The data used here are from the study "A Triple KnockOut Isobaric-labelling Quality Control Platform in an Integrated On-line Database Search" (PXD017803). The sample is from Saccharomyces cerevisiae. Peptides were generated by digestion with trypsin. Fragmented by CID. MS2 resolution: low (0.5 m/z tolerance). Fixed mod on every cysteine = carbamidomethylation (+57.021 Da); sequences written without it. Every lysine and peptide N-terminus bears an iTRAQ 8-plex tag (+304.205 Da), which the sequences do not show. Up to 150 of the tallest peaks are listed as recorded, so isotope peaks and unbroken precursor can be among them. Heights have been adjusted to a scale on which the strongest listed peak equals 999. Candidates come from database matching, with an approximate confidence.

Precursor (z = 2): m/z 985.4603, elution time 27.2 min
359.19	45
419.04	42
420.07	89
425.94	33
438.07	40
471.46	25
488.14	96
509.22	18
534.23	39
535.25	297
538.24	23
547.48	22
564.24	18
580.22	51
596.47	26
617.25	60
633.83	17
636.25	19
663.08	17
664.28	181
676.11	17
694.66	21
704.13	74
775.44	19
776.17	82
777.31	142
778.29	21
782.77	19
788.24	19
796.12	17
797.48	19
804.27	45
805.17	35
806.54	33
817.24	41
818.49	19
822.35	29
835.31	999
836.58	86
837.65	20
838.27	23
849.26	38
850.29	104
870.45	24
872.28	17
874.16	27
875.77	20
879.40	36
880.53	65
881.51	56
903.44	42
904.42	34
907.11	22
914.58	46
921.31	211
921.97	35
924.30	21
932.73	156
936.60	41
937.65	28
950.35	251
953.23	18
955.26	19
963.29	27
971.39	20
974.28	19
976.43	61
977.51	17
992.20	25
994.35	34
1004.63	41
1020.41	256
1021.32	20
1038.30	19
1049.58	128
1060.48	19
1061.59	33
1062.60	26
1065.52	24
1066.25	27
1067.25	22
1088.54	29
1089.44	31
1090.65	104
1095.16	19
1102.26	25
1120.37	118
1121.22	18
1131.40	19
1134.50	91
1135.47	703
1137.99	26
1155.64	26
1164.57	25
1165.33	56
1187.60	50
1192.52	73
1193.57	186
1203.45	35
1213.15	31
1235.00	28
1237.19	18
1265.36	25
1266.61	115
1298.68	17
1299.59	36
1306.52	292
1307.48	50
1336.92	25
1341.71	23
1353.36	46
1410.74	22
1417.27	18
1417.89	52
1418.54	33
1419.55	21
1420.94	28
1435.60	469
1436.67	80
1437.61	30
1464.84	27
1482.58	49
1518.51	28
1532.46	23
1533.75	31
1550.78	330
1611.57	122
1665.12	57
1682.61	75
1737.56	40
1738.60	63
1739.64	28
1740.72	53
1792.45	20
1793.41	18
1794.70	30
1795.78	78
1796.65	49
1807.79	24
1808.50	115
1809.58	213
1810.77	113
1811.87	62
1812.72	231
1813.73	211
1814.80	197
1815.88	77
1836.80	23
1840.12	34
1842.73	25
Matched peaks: y3 (359.19), y4 (488.14), y5 (617.25), y7 (835.31), y8 (950.35), y9 (1049.58), y10 (1120.37), y11 (1306.52), y12 (1435.60), y13 (1550.78), y13²⁺ (776.17), b1 (420.07), b2 (535.25), b3 (664.28), b4 (850.29), b5 (921.31), b6 (1020.41), b7 (1135.47), b8 (1266.61), b10 (1482.58), b11 (1611.57), b12 (1682.61), b13 (1795.78), y7-H2O (817.24), y12-NH3 (1418.54), b5-H2O (903.44), a3 (636.25), a4 (822.35), p-H2O²⁺ (976.43), b6 isotope (1021.32), y10 isotope (1121.22), y11 isotope (1307.48), y12-NH3 isotope (1419.55), y12 isotope (1436.67), b13 isotope (1796.65)
Suggested sequence: DDEWAVDMSEEAIR (0.99)
Modifications: only the fixed ones | Calculated mass: 1968.9042 Da | Protein match: Eukaryotic translation initiation factor 5 (TIF5, P38431) | Position in protein: 220-233 | Order not fixed by the main ion series: none